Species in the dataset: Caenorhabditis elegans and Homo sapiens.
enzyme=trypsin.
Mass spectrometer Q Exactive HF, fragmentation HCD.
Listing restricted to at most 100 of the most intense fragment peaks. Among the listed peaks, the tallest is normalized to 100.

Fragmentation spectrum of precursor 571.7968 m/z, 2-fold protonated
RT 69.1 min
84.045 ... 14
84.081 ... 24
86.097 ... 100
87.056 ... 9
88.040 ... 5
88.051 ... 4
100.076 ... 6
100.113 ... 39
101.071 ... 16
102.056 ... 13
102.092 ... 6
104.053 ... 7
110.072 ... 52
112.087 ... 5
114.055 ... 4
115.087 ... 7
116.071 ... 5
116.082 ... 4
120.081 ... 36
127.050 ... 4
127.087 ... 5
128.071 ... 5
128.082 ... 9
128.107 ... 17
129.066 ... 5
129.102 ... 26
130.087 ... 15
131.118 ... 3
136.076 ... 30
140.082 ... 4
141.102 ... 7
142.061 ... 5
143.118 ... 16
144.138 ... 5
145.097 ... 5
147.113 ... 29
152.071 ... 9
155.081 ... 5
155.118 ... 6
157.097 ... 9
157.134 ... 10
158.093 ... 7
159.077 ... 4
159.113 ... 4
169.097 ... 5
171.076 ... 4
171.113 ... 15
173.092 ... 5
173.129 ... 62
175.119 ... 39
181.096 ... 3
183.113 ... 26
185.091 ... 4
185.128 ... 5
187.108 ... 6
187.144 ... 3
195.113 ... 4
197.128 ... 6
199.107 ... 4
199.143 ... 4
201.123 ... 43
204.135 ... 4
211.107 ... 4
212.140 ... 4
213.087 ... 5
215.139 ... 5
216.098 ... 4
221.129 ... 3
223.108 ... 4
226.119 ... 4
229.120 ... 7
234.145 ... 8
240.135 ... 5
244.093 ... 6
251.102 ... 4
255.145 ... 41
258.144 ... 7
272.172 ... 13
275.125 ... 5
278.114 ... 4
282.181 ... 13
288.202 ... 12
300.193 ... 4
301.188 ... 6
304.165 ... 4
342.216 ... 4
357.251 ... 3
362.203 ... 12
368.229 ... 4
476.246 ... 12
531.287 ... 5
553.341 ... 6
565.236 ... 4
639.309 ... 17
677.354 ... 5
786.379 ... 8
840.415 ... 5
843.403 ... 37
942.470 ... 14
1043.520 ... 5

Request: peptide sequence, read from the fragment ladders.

Precursor neutral mass is 1141.579 Da (m/z 571.7968, charge state 2+).

The y ladder begins at 19.018 (water plus a proton) and is read from the C-terminus:
y1 147.113: +128.095 = K
y2 234.145: +87.032 = S
y(n) 362.203: +128.058 = maybe Q, or A + G; order not shown
y(n) 476.246: +114.043 = N
y(n) 639.309: +163.063 = Y
y(n) 786.379: +147.070 = F
y(n) 843.403: +57.024 = G
y(n) 942.470: +99.067 = V
y(n) 1043.520: +101.050 = T
Spacing between the final y ion and MH+: 99.07 = V

b ions read from the N-terminal end; the starting point is a proton (1.007):
b2 201.123: +200.116 = maybe L/I + S, or T + V; order not shown
b3 300.193: +99.070 = V

Partial sequence: VTVGFYN[128.058]SK.

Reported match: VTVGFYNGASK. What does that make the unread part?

GA accounts for the 128.058 gap (calc. 128.059).
Peptide mass: 1141.577 Da (calculated).

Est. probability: 0.99
Ion assignments: 84.08 -> immonium K-NH3, 87.06 -> immonium N, 120.08 -> immonium F, 129.10 -> y(1)-H2O, 130.09 -> y(1)-NH3, 136.08 -> immonium Y, 147.11 -> y(1), 173.13 -> a(2), 183.11 -> b(2)-H2O, 201.12 -> b(2), 216.10 -> internal GAS, 234.15 -> y(2), 240.14 -> internal TVG-H2O, 258.14 -> internal TVG, 282.18 -> b(3)-H2O, 300.19 -> b(3), 304.17 -> internal VGF, 362.20 -> y(4), 476.25 -> y(5), 639.31 -> y(6), 786.38 -> y(7), 843.40 -> y(8), 942.47 -> y(9), 1043.52 -> y(10)